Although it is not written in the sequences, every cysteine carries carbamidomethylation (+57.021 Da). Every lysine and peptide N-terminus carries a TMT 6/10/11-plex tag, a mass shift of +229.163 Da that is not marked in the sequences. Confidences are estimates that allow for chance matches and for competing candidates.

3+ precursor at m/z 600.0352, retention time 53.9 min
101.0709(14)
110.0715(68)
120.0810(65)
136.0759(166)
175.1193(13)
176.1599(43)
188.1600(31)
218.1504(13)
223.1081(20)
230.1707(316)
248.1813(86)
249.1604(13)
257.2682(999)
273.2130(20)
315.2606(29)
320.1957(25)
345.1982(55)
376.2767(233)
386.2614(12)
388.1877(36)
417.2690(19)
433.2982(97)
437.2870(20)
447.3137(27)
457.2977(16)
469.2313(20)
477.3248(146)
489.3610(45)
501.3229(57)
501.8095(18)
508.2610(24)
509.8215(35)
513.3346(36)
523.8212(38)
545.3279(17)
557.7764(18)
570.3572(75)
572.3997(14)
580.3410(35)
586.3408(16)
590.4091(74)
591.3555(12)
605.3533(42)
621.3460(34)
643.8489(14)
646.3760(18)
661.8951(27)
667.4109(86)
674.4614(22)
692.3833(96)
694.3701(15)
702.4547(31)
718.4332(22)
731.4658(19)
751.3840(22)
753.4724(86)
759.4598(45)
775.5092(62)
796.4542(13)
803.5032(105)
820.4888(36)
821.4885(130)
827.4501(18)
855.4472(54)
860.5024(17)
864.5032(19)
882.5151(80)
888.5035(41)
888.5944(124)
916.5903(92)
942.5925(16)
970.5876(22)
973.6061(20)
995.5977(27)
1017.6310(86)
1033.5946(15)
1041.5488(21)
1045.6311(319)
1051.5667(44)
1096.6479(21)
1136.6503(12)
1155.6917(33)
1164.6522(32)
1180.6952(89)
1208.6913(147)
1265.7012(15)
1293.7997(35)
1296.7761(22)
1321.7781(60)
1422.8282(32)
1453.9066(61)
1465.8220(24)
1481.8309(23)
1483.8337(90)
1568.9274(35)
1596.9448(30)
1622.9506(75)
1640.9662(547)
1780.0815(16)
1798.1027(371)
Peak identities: Imm-Y at 136.0759, intact tag at 230.1707, b1 at 345.1982, y1 at 376.2767, y2 at 477.3248, y3-H2O at 572.3997, y3 at 590.4091, a2 at 674.4614, b2 at 702.4547, y4 at 753.4724, a3 at 775.5092, b3 at 803.5032, y5-H2O at 864.5032, y5 at 882.5151, a4 at 888.5944, b4 at 916.5903, y6 at 995.5977, a5 at 1017.6310, b5 at 1045.6311, y7 at 1096.6479, a6 at 1180.6952, b6 at 1208.6913, b7 at 1321.7781, b8 at 1422.8282, y8 at 1453.9066, p at 1798.1027
Peptide call: DKTIEYLTK
P(correct): 99%
Theoretical neutral mass: 1797.0856 Da | Mass error: -1.0 ppm | Explained intensity: 42% | Backbone bonds with an ion: 8 of 8 | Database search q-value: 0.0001 | Organism: Bacillus subtilis | Observed mass: 1797.084 Da

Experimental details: Material from Bacillus subtilis PY79 was analysed. Experimental condition: strain: PY79; material: mature spores; extract: high pH reversed-phase peptide fraction; fraction: 5. Enzyme used for proteolysis: trypsin. The measurements were made on Orbitrap Fusion.